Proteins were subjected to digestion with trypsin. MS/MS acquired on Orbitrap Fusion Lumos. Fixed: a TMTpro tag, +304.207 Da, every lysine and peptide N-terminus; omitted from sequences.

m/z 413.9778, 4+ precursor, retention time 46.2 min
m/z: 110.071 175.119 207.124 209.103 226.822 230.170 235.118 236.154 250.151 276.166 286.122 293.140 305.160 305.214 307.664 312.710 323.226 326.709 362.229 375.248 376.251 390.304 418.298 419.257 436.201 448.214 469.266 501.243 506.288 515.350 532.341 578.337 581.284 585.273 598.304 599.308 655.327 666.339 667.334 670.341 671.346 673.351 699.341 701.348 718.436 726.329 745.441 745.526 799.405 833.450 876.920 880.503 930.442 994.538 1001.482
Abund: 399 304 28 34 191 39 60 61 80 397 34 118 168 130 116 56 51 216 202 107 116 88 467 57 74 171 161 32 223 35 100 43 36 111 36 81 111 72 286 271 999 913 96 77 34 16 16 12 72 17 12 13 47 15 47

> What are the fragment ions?
175.119,y1 +R
276.166,y2 +T
448.214,y4 +GD
585.273,y5 +H
293.140,y5^2
799.405,y7 +TL
930.442,y8 +M
1001.482,y9 +A
501.243,y9^2
418.298,b1 +I
515.350,b2 +P
326.709,b3^2 +H
362.229,b4^2 +A
469.266,b6-H2O^2
390.304,a1
110.071,imm H
305.214,intact tag

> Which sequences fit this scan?
IPHAMTLHGDTR
Reliability: confident
Not ruled out: none

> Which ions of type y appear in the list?
y1, y2, y4, y5, y7, y8 and y9.